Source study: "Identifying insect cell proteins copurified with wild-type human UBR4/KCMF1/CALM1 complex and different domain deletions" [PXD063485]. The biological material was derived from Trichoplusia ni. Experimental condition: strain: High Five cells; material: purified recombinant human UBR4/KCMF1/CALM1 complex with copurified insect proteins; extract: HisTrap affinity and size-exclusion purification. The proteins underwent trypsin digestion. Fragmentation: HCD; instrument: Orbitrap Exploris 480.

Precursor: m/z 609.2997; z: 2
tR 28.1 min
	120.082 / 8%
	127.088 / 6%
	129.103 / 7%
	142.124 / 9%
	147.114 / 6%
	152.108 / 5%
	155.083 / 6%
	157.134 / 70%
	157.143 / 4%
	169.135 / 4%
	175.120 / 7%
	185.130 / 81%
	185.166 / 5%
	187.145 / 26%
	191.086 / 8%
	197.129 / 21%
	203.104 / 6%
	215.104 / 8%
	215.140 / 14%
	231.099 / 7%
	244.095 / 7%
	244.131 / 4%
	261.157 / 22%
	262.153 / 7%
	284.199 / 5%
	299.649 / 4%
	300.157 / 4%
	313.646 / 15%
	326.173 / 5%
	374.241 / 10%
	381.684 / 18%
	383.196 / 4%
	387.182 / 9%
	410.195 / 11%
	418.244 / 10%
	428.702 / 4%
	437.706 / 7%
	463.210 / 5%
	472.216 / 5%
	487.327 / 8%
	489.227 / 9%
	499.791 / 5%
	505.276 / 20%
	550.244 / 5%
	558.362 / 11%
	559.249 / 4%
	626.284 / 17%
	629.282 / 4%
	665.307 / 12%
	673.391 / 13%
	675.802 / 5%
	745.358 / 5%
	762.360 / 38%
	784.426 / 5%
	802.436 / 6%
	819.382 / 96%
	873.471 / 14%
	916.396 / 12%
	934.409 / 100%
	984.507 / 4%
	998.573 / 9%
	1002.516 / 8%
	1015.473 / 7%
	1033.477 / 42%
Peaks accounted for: {"int. GP-CO": 127.09, "int. GP": 155.08, "a2": 157.13, "y1": 175.12, "b2": 185.13, "int. VD": 215.10, "int. SGV": 244.13, "y2": 262.15, "b3": 284.20, "y7^2": 381.68, "y8^2": 410.20, "y4": 418.24, "y5": 505.28, "y6": 665.31, "y7": 762.36, "y8": 819.38, "y9-H2O": 916.40, "y9": 934.41, "y10-H2O": 1015.47, "y10": 1033.48}
Match: ALVDGPC(+57.02)SGVSR
Chance of being right: 99%
Modifications: carbamidomethylation on C7
Elemental formula: C49H84N16O18S
Error: -1.8 ppm
Intensity explained: 61%
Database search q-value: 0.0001
Organism: Trichoplusia ni
Stretches of unproven order: A1-L2, G9-V10